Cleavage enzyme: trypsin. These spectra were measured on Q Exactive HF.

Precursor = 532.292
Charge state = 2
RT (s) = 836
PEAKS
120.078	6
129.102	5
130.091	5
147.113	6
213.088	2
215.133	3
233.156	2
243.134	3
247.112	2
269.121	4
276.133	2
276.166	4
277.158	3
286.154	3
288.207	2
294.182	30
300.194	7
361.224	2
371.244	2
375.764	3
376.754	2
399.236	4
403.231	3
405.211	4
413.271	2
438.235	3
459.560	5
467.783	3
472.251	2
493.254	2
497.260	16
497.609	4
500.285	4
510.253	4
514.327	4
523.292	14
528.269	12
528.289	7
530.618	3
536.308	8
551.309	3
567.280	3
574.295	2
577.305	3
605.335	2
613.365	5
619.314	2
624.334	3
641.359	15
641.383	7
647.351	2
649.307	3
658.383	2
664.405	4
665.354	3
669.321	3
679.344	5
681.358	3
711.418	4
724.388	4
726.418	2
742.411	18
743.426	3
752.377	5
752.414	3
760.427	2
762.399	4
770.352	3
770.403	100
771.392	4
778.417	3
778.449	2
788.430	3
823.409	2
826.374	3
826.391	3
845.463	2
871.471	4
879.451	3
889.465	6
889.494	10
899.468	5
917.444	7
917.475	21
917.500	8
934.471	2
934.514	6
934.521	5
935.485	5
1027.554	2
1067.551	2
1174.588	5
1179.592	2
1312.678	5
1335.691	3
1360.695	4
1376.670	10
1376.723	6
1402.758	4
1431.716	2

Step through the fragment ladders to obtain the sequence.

Taking the precursor at m/z 532.292 with its charge of 2+, we get a neutral mass of 1062.569 Da.

y-ion series, C-terminus onward, starting at 19.018 (water plus a proton):
y1 147.113: +128.095 = K
y2 294.182: +147.069 = F
y4 536.308: +242.126 = tentatively E + L/I, or K + N, order unknown
y5 665.354: +129.046 = E
y6 778.449: +113.095 = L/I
What is left from the last y ion to MH+: 285.13 = tentatively E + R, order unknown

From the N-terminus, the b series, with one proton (1.007) as its origin:
b2 286.154: +285.147 = tentatively E + R, or V + W, order unknown
b3 399.236: +113.082 = L/I
b4 528.269: +129.033 = E
b5 641.359: +113.090 = L/I
b6 770.403: +129.044 = E
b7 917.475: +147.072 = F
Delta (MH+ - H2O - last b): 128.09 = K

From these steps alone: [285.147]LELEFK. L is written for L/I.

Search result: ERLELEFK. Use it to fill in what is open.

285.147 Da is ER, whose residues add up to 285.144.
Total: 1062.571 Da calculated, 1062.569 Da from the precursor.

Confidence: confident
Ions assigned: {"y1": 147.113, "y2": 294.182, "y4": 536.308, "y5": 665.354, "y6": 778.449, "y7": 934.521, "b2": 286.154, "b3": 399.236, "b4": 528.269, "b5": 641.359, "b6": 770.403, "b7": 917.475, "y1-18": 129.102, "y2-17": 277.158, "y3-18": 405.211, "y5-18": 647.351, "y6-18": 760.427, "y7-17": 917.500, "b2-17": 269.121, "b5-17": 624.334, "b7-18": 899.468, "a3": 371.244, "a4": 500.285, "a5": 613.365, "a6": 742.411, "prec-18^2": 523.292, "internal LE": 243.134, "imm. F": 120.078}